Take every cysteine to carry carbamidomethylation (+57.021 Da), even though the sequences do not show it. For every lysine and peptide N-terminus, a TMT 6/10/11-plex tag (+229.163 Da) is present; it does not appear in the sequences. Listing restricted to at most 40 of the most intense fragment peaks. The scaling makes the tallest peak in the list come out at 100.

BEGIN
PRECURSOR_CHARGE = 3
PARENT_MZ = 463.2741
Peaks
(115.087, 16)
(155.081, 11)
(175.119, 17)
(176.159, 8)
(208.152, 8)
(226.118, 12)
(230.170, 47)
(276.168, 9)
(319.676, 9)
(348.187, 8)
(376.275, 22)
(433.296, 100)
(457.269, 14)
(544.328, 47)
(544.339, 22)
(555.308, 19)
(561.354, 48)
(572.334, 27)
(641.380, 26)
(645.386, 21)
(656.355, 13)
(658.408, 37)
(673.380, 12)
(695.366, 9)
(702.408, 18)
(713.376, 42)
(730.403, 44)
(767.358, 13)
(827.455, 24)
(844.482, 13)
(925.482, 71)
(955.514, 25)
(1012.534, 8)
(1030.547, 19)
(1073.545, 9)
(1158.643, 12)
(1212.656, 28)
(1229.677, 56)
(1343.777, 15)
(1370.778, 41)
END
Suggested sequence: RGETGPQGK (0.99)
Modifications: only the fixed ones; Theoretical neutral mass: 1386.7985 Da; Error: +1.4 ppm; Species: Nematostella vectensis
Interpreted peaks:
155.081,internal GP
226.118,internal PQ
230.170,tag ion
376.275,y1
433.296,y2
457.269,precursor-H2O+++
544.328,y3-NH3
544.339,a3
555.308,b3-NH3
561.354,y3
572.334,b3
641.380,y4-NH3
645.386,a4
656.355,b4-NH3
658.408,y4
673.380,b4
702.408,a5
713.376,b5-NH3
730.403,b5
827.455,b6
955.514,b7
1012.534,b8

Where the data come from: The sample was taken from Nematostella vectensis. The study defines the extracellular matrix proteome (matrisome) of the sea anemone Nematostella vectensis and how it changes across life stages. Decellularized mesoglea from planula larvae (3 dpf), primary polyps (10 dpf) and adults was analysed in biological triplicates by TMT9plex quantitative proteomics with high pH fractionation. Sample conditions: material: decellularized mesoglea (extracellular matrix). The proteins underwent trypsin digestion. Which instrument? Q Exactive.